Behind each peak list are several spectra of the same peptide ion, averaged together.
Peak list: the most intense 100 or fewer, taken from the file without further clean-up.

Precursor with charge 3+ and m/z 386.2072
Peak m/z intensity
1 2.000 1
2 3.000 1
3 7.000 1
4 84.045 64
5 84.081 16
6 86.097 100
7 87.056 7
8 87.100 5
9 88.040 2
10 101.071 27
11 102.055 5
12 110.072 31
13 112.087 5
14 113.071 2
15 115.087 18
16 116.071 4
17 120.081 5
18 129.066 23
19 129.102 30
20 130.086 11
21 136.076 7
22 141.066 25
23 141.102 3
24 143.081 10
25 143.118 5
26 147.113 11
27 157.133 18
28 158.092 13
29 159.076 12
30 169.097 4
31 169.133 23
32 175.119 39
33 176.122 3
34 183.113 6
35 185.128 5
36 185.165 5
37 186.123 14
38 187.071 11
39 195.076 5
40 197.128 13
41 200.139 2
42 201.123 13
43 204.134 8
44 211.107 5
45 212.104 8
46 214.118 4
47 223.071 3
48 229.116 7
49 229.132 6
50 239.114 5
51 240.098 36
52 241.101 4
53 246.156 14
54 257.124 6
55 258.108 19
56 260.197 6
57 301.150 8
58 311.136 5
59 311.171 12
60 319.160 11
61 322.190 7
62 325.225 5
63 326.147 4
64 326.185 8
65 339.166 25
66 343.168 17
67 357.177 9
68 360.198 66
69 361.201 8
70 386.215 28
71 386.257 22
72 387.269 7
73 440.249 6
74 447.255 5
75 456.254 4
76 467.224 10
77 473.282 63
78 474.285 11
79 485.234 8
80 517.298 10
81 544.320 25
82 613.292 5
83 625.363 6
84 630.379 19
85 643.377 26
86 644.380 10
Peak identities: y1 at 175.12, y2 at 246.16, y3 at 360.20, y4 at 473.28, y5 at 544.32, b2 at 258.11, b3 at 357.18, b4 at 485.23, b5 at 613.29, y1-NH3 at 158.09, y2-NH3 at 229.13, y3-NH3 at 343.17, y4-NH3 at 456.25, b2-H2O at 240.10, b3-H2O at 339.17, b4-H2O at 467.22, a1 at 102.06, AL-CO internal at 157.13, AL internal at 185.13, QQ internal at 257.12, Imm-E-H2O at 84.05, Imm-L/I at 86.10, Imm-N at 87.06, Imm-Q at 101.07, Imm-R-NH3 at 112.09, Imm-L/I+i at 87.10, y1+i at 176.12, b2-H2O+i at 241.10, y3+i at 361.20, y4+i at 474.29
Call: EQVQQALNAR [high]
PTMs: none
Elemental formula: C47H81N17O17
Share of listed intensity explained: 53%
Bond coverage: 8 of 9
Taxon: Escherichia coli
Order taken from the database: E1-Q2

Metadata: Sample from Escherichia coli. Fragmentation mode: HCD.